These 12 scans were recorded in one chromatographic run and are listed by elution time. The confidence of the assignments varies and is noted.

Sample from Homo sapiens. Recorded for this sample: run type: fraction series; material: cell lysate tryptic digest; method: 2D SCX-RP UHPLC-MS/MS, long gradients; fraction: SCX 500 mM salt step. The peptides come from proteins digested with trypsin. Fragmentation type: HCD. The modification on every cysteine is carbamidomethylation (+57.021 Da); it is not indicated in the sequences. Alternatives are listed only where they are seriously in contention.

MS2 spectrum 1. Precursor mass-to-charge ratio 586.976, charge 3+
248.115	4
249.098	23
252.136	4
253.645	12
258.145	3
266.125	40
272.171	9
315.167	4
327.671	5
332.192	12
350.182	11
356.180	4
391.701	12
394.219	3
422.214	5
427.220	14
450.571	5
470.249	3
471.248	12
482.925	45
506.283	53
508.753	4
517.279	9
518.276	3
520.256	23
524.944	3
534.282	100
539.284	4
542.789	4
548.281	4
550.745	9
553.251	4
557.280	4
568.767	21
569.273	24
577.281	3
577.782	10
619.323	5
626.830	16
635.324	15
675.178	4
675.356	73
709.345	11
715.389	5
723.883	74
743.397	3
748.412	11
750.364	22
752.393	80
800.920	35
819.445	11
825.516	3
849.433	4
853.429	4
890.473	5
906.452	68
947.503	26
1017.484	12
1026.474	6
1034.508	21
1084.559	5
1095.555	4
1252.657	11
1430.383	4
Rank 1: GTPGPPPAHGAALQ(+0.98)PHPR
Confidence in the match: 0.99
Annotated peaks: 252.136 internal-PGP, 253.645 y4(2+), 266.125 internal-AHG, 272.171 y2, 506.283 y4, 517.279 internal-PGPPPA, 534.282 y16(3+), 542.789 y10(2+), 557.280 internal-PPPAHG, 626.830 y12(2+), 635.324 y5, 723.883 y14(2+), 748.412 y6, 752.393 y15(2+), 800.920 y16(2+), 819.445 y7, 947.503 y9, 1084.559 y10, 1252.657 y12

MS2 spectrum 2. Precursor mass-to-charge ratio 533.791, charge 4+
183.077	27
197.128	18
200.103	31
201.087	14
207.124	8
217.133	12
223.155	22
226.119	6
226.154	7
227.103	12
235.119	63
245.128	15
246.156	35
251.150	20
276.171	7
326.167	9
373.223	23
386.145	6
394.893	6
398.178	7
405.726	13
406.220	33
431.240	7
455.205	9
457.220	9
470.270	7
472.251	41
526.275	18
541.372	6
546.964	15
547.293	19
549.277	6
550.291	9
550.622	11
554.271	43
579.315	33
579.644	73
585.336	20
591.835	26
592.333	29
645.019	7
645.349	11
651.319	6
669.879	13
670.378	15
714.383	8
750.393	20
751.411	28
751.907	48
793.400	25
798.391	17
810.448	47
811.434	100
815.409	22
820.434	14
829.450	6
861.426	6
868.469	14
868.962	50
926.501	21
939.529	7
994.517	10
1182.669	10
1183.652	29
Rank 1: AQPVPHYGVPFKPQ(+0.98)IPEAR
Confidence in the match: 0.99
Annotated peaks: 183.077 b2-NH3, 197.128 internal-PV, 200.103 b2, 201.087 internal-EA, 207.124 internal-PH-CO, 217.133 internal-PF-CO, 226.119 internal-QP, 226.154 internal-KP, 227.103 internal-PQ(+0.98), 235.119 internal-PH, 245.128 internal-PF, 246.156 y2, 276.171 internal-FK, 373.223 internal-PFK, 406.220 y7(2+), 431.240 internal-PVPH, 455.205 internal-PHYG, 457.220 internal-HYGV, 470.270 y8(2+), 472.251 y4, 547.293 y14(3+), 554.271 internal-PHYGV, 579.644 y15(3+), 585.336 y5, 592.333 y10(2+), 645.019 y17(3+), 645.349 y17(3+) M+1, 670.378 y12(2+), 714.383 y6, 751.907 y13(2+), 793.400 b7, 811.434 y7, 820.434 y14(2+), 868.962 y15(2+), 939.529 y8, 1183.652 y10

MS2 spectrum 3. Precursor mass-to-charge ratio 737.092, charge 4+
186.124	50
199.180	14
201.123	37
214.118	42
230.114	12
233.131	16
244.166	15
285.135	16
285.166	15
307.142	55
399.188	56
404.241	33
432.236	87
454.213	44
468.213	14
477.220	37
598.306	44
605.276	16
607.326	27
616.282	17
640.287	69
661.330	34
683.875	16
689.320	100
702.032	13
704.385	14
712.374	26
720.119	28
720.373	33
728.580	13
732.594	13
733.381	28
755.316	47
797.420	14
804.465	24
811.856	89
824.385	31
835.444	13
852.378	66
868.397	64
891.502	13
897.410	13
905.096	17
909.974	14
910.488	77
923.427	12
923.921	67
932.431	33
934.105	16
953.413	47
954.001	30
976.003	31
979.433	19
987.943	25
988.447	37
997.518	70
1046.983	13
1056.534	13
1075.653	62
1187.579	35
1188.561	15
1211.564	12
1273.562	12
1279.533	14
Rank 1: RQFPCYTQQILTEHCNEVWFCK as its M+1 isotope
Confidence in the match: 0.90
Annotated peaks: 230.114 internal-TQ, 285.166 b2, 307.142 y2, 404.241 a3, 432.236 b3, 454.213 y3, 468.213 b7-H2O(2+), 477.220 b7(2+), 605.276 b9(2+), 640.287 y4, 689.320 b5, 732.594 parent-NH3(4+), 755.316 y11(2+), 811.856 y12(2+), 824.385 b13-H2O(2+), 852.378 b6, 868.397 y6, 923.427 y14-H2O(2+), 923.921 y14-NH3(2+), 932.431 y14(2+), 953.413 b7, 987.943 y15-NH3(2+), 988.447 y15-NH3(2+) M+1, 1046.983 y16(2+), 1279.533 y9

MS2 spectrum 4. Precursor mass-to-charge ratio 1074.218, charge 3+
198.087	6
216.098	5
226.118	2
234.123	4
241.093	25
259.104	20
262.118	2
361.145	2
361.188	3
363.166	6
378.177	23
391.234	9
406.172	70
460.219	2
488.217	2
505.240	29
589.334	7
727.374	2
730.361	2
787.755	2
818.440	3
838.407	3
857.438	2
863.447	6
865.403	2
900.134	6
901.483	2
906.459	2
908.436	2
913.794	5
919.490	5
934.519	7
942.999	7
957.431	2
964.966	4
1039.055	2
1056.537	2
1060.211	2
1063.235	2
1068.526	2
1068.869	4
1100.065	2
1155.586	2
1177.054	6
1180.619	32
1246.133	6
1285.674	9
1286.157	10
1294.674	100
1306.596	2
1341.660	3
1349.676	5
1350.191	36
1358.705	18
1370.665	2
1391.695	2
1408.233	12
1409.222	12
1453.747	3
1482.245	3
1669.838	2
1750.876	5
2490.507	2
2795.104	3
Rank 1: (+43.01)-TNFVQPMPGEGLRPSLPTQAHTTQPTPFK
Confidence in the match: 0.90
Annotated peaks: 226.118 internal-QP, 234.123 internal-NF-CO, 241.093 b2-H2O, 259.104 b2, 262.118 internal-NF, 361.188 internal-NFV, 378.177 a3, 391.234 y3, 406.172 b3, 488.217 b4-NH3, 505.240 b4, 589.334 y5, 727.374 y13(2+), 818.440 y7, 901.483 y8-H2O, 919.490 y8, 1039.055 y19(2+), 1056.537 y9, 1068.526 parent-NH3(3+), 1068.869 parent-NH3(3+) M+1, 1180.619 y22(2+), 1246.133 y23(2+), 1285.674 y24-H2O(2+), 1286.157 y24-NH3(2+), 1294.674 y24(2+), 1350.191 y25-NH3(2+), 1358.705 y25(2+), 1408.233 y26(2+), 1453.747 y13

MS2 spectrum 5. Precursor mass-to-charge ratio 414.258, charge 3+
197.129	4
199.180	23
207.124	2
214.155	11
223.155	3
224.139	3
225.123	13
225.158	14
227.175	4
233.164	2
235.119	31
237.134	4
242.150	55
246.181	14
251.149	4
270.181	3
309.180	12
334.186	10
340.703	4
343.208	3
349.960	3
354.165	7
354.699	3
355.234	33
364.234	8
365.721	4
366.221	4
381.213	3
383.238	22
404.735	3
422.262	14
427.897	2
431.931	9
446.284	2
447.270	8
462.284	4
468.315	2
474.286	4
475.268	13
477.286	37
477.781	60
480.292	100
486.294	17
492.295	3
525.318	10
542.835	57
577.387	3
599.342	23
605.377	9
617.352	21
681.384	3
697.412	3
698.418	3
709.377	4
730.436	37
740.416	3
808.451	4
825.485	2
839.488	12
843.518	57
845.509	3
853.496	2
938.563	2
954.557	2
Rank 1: (+43.01)-ILQLLHPHVK
Confidence in the match: 0.99
Annotated peaks: 199.180 internal-LL-CO, 207.124 internal-HP-CO, 214.155 internal-LQ-CO, 223.155 internal-LH-CO, 227.175 internal-LL, 235.119 internal-HP, 237.134 internal-HV, 242.150 internal-LQ, 246.181 y2, 251.149 internal-LH, 270.181 b2, 309.180 y5(2+), 334.186 internal-PHV, 355.234 internal-LQL, 364.234 internal-LLH, 365.721 y6(2+), 381.213 b3-NH3, 383.238 y3, 422.262 y7(2+), 462.284 y4-H2O, 468.315 internal-LQLL, 477.781 y8-NH3(2+), 480.292 y4, 486.294 y8(2+), 492.295 internal-QLLH, 542.835 y9(2+), 617.352 y5, 730.436 y6, 843.518 y7, 954.557 y8-NH3

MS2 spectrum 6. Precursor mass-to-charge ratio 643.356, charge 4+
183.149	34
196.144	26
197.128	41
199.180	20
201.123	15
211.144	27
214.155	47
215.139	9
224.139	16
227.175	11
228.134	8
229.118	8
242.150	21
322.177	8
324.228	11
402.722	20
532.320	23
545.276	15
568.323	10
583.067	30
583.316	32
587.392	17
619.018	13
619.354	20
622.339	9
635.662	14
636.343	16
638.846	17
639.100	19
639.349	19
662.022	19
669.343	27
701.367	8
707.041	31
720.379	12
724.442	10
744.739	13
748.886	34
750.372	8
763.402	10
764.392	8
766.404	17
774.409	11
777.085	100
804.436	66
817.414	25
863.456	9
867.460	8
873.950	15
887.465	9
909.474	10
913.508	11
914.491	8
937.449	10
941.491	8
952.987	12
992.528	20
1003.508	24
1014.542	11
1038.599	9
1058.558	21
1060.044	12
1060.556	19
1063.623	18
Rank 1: QLPLLTSALHGLQ(+0.98)QQHPAFSGVAR
Confidence in the match: 0.35
Lower-ranked matches: QLPLLTSALHGLQQ(+0.98)QHPAFSGVAR (confidence 0.30); QLPLLTSALHGLQQQ(+0.98)HPAFSGVAR (confidence 0.30)
Positional isomers that this scan does not fully resolve.
Annotated peaks, assuming the first: 183.149 internal-LP-CO, 197.128 internal-LT-H2O, 199.180 internal-LL-CO, 211.144 internal-LP, 214.155 a2, 215.139 internal-LT, 224.139 b2-H2O, 227.175 internal-LL, 228.134 internal-GVA, 242.150 b2, 322.177 b3-NH3, 324.228 internal-LPL, 402.722 y8(2+), 545.276 y15(3+), 583.067 y22(4+), 583.316 y22(4+) M+1, 635.662 y18(3+), 636.343 y6, 638.846 parent-H2O(4+), 639.100 parent-NH3(4+), 639.349 parent-NH3(4+) M+1, 669.343 y19(3+), 707.041 y20(3+), 720.379 y13(2+), 744.739 y21(3+), 748.886 y14(2+), 777.085 y22(3+), 804.436 y8, 817.414 y15(2+), 873.950 y16(2+), 909.474 y17(2+), 941.491 y9, 952.987 y18(2+), 1003.508 y19(2+), 1060.044 y20(2+)

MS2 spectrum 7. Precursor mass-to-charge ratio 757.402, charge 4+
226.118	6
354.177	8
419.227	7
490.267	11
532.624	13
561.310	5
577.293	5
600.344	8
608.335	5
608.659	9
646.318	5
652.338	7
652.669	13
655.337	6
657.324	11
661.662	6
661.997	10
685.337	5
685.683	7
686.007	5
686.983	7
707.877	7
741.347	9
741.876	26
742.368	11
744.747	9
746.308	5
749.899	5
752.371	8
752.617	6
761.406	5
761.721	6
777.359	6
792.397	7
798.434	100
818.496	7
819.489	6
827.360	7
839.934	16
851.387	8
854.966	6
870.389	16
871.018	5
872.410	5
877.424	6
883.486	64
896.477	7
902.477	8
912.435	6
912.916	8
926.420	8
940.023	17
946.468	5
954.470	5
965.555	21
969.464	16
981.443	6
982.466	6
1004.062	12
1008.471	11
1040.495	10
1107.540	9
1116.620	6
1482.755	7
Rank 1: (-17.03)-QPIPASSMPQQIGIPTSSLTQVVHSAGRR
Confidence in the match: 0.90
Annotated peaks: 226.118 internal-PQ, 354.177 internal-PQQ, 419.227 b4, 490.267 b5, 532.624 y15(3+), 577.293 b6, 646.318 b7-H2O, 744.747 y21(3+), 749.899 y14(2+), 777.359 b8-H2O, 798.434 y15(2+), 854.966 y16(2+), 883.486 y17(2+), 902.477 y26(3+), 940.023 y18(2+), 1004.062 y19(2+), 1116.620 y21(2+)

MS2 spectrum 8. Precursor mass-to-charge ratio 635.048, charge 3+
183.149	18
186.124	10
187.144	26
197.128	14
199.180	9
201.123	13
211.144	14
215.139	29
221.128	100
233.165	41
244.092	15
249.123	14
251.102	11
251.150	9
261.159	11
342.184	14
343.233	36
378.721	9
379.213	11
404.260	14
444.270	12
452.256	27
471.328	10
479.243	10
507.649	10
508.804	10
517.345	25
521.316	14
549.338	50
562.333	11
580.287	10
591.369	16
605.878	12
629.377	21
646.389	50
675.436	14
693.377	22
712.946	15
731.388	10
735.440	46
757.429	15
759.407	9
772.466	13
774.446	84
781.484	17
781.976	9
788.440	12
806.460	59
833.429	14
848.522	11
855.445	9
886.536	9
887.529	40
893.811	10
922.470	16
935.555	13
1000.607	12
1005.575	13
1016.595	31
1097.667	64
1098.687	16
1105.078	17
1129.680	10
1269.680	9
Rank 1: MPLHTIIPLLQELTKR
Confidence in the match: 0.99
Annotated peaks: 183.149 internal-PL-CO, 187.144 internal-TI-CO, 197.128 internal-TI-H2O, 211.144 internal-PL, 215.139 internal-TI, 251.150 internal-LH, 342.184 b3, 343.233 internal-LTK, 378.721 y6-H2O(2+), 379.213 y6-NH3(2+), 404.260 y3, 444.270 y7(2+), 452.256 b8(2+), 479.243 b4, 508.804 b9(2+), 517.345 y4, 521.316 y13(3+), 549.338 y9(2+), 562.333 internal-PLHTI, 580.287 b5, 605.878 y10(2+), 629.377 b11(2+), 646.389 y5, 693.377 b6, 712.946 y12(2+), 757.429 y6-NH3, 772.466 y13-H2O(2+), 774.446 y6, 781.484 y13(2+), 788.440 b7-H2O, 806.460 b7, 886.536 y15(2+), 887.529 y7, 1000.607 y8, 1016.595 b9, 1097.667 y9, 1129.680 b10

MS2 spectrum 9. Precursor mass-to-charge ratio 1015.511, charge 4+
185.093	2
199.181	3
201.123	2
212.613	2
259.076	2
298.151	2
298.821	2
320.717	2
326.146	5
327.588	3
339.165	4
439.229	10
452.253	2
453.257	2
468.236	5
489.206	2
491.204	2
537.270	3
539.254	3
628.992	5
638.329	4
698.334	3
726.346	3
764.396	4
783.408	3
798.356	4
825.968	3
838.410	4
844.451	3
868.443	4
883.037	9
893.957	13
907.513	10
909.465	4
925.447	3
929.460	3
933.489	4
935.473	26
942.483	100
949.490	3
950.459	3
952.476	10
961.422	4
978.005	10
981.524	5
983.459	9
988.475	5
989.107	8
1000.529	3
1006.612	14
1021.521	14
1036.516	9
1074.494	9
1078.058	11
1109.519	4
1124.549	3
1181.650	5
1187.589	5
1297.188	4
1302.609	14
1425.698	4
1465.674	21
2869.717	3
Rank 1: GGHTSVVCYLLDYPNNLLSAPPPDVTQLTPPSHDLNR as its M+1 isotope
Confidence in the match: 0.75
Lower-ranked matches: GGHTSVVCYLLDYPNN(+0.98)LLSAPPPDVTQLTPPSHDLNR (confidence 0.05); GGHTSVVCYLLDYPN(+0.98)NLLSAPPPDVTQLTPPSHDLNR (confidence 0.05)
Annotated peaks, assuming the first: 185.093 internal-PS, 201.123 internal-LS, 326.146 internal-HTS, 439.229 internal-PNNL, 468.236 y8(2+), 489.206 internal-YPNN, 539.254 b6, 638.329 b7, 798.356 b8, 838.410 y7, 893.957 y16(2+), 933.489 y17-H2O(2+), 935.473 y8, 942.483 y17(2+), 952.476 y34(4+), 961.422 b9, 978.005 y18(2+), 1021.521 y19(2+), 1036.516 y9, 1074.494 b10, 1078.058 y20(2+), 1187.589 b11, 1297.188 y24(2+), 1302.609 b12, 1465.674 b13

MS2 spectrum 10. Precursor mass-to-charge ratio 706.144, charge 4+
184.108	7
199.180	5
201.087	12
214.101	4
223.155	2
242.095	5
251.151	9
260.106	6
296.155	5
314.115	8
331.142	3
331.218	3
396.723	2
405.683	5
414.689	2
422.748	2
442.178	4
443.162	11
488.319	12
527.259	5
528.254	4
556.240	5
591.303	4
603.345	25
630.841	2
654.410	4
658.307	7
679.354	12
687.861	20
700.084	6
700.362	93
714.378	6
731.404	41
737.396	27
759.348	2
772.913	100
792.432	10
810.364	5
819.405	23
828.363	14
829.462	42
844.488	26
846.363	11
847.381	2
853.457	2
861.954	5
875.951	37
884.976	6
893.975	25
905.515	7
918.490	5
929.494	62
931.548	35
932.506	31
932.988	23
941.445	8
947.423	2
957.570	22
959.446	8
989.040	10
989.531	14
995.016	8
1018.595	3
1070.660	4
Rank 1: HLEFMTSIPERPAQLLLLQDSLLR as its M+1 isotope
Confidence in the match: 0.90
Annotated peaks: 223.155 a2, 251.151 b2, 414.689 b7-H2O(2+), 422.748 y7(2+), 488.319 y4, 527.259 b4, 603.345 y5, 658.307 b5, 679.354 internal-PERPAQ, 714.378 y6-NH3, 731.404 y6, 759.348 b6, 819.405 b14(2+), 828.363 b7-H2O, 844.488 y7, 875.951 b15(2+), 931.548 y16(2+), 941.445 b8-H2O, 957.570 y8, 989.040 b17(2+), 1070.660 y9

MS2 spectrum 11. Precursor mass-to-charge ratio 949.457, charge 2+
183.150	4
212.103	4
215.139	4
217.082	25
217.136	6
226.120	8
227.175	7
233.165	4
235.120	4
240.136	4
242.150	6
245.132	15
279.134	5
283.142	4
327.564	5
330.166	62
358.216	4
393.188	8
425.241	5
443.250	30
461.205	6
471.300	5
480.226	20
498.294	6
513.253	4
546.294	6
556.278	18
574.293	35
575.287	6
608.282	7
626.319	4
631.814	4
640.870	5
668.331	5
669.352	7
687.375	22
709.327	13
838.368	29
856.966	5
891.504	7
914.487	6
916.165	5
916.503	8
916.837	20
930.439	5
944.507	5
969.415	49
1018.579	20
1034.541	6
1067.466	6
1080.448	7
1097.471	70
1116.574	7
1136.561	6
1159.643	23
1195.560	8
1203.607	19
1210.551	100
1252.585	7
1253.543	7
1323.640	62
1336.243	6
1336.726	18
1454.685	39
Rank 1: SELLMIIQMETQSSMR as its M+1 isotope
Confidence in the match: 0.90
Annotated peaks: 217.082 b2, 217.136 internal-LM-CO, 227.175 internal-LL, 242.150 internal-IQ, 245.132 internal-LM, 330.166 b3, 358.216 internal-LLM, 393.188 y3, 425.241 b4-H2O, 443.250 b4, 471.300 internal-LLMI, 480.226 y4, 546.294 a5, 556.278 b5-H2O, 574.293 b5, 608.282 y5, 687.375 b6, 709.327 y6, 838.368 y7, 969.415 y8, 1080.448 y9-NH3, 1097.471 y9, 1210.551 y10, 1323.640 y11, 1454.685 y12

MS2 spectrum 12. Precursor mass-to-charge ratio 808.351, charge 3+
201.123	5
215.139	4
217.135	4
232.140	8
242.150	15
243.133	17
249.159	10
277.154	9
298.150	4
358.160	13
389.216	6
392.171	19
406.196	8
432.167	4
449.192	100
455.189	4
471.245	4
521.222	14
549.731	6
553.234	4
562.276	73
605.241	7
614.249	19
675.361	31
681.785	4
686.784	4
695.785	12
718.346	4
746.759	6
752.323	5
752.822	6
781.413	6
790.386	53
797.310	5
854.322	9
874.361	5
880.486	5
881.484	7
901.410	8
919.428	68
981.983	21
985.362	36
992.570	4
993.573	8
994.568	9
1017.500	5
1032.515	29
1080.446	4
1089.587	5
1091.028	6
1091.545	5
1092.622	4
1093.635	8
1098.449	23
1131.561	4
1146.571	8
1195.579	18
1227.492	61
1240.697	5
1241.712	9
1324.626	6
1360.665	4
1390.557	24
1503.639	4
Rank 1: GQTEHDEGMLEYLEDIIGCGR as its M+1 isotope
Confidence in the match: 0.90
Annotated peaks: 215.139 internal-LE-CO, 232.140 y2, 243.133 internal-LE, 249.159 internal-YL-CO, 277.154 internal-YL, 358.160 internal-LED, 392.171 y3, 406.196 internal-LEY, 432.167 y4-NH3, 449.192 y4, 471.245 internal-LEDI, 521.222 internal-YLED, 549.731 b10(2+), 553.234 b5, 562.276 y5, 605.241 b11-H2O(2+), 614.249 b11(2+), 675.361 y6, 686.784 b12-H2O(2+), 695.785 b12(2+), 752.323 b13(2+), 752.822 b13(2+) M+1, 790.386 y7, 797.310 b7, 854.322 b8, 874.361 b15(2+), 901.410 y8-H2O, 919.428 y8, 985.362 b9, 1032.515 y9, 1080.446 b10-H2O, 1098.449 b10, 1195.579 y10, 1227.492 b11, 1324.626 y11, 1390.557 b12, 1503.639 b13